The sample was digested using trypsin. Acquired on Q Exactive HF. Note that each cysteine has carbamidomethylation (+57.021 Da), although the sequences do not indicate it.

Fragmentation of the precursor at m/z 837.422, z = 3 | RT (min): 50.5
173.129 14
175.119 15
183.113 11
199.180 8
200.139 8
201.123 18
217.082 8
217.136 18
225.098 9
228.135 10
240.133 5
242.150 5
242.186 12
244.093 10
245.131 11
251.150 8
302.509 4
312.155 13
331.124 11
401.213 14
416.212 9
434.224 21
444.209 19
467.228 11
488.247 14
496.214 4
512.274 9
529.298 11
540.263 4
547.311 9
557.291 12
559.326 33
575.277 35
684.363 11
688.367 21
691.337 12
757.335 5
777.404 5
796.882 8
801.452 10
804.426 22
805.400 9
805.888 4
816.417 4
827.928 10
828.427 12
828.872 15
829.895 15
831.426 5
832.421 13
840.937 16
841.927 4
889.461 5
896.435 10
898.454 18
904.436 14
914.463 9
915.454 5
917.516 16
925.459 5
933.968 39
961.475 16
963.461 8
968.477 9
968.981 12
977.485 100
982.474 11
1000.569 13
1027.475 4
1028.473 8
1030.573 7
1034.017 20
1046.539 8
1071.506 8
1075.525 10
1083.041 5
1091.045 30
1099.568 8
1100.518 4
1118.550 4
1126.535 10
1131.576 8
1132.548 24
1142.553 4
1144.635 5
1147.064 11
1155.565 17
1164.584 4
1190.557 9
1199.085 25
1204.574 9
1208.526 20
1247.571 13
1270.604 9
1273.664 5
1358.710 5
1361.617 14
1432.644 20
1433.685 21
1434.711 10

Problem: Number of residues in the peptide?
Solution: Residue count: 23.

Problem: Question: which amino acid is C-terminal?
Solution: Lysine, i.e. K.

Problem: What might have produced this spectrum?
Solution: LSENLSADQGADRNLEIHIATDK
Estimated confidence: 99%

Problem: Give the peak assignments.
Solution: a2 = 173.129 | b2-H2O = 183.113 | b2 = 201.123 | internal GAD = 244.093 | b3-H2O = 312.155 | internal SEN = 331.124 | y4-H2O = 416.212 | y4 = 434.224 | b4 = 444.209 | y5-H2O = 529.298 | b5-NH3 = 540.263 | y5 = 547.311 | b5 = 557.291 | y6 = 684.363 | precursor-H2O^3+ = 831.426 | y15-NH3^2+ = 832.421 | y15^2+ = 840.937 | y16^2+ = 898.454 | y17-NH3^2+ = 925.459 | y17^2+ = 933.968 | y18-H2O^2+ = 968.477 | y18-NH3^2+ = 968.981 | y18^2+ = 977.485 | b18^2+ = 982.474 | y19^2+ = 1034.017 | y20^2+ = 1091.045 | y21-NH3^2+ = 1147.064 | y21^2+ = 1155.565 | y22-NH3^2+ = 1190.557 | y22^2+ = 1199.085

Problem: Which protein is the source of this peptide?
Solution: Heat shock protein 75 kDa, mitochondrial (A0A7M7Q761), residues 130 to 152.

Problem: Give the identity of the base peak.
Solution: The peak at m/z 977.485 is assigned to y18^2+, which represents the last 18 residues (SADQGADRNLEIHIATDK), charge 2+.